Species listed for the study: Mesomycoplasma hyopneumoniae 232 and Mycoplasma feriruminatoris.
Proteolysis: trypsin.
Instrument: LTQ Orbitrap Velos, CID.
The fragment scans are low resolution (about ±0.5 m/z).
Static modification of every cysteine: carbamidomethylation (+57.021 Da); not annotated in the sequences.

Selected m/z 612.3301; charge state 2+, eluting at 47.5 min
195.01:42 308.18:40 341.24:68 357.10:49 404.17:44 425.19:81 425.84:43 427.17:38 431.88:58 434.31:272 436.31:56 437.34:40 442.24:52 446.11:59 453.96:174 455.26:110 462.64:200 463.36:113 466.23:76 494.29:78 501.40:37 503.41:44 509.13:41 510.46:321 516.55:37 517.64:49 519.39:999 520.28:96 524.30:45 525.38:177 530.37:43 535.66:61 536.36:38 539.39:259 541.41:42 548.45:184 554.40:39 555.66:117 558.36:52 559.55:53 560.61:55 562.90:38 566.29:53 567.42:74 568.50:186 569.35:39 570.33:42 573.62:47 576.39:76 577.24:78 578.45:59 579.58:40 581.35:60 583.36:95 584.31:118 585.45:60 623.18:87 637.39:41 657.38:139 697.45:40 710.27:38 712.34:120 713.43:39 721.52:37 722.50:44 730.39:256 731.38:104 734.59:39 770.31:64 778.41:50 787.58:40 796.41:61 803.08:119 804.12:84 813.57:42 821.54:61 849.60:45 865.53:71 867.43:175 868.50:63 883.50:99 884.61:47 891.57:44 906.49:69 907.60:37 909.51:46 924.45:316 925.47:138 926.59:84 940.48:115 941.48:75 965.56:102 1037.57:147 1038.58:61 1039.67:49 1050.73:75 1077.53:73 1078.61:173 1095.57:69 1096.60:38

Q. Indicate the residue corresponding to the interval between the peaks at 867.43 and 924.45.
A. Observed 57.02, residue mass 57.02, matched to glycine (G).

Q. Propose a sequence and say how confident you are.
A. SVLGHEFLGHK
Probability correct: 0.99
Could also be: none close

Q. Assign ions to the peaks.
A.
341.24 y3
357.10 b4
425.19 y7-H2O²⁺
434.31 y7²⁺
462.64 y8²⁺
494.29 b5
510.46 y9-H2O²⁺
519.39 y9²⁺
539.39 b10²⁺
583.36 y5-H2O
584.31 y5-NH3
585.45 y5-NH3+i
623.18 b6
712.34 y6-H2O
730.39 y6
731.38 y6+i
770.31 b7
865.53 b8-H2O
867.43 y7
868.50 y7+i
883.50 b8
884.61 b8+i
906.49 y8-H2O
907.60 y8-H2O+i
924.45 y8
925.47 y8+i
940.48 b9
941.48 b9+i
1037.57 y9
1038.58 y9+i
1077.53 b10

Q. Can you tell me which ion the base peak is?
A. mz=519.39; ion=y9²⁺; description=the last 9 residues (LGHEFLGHK), charge 2+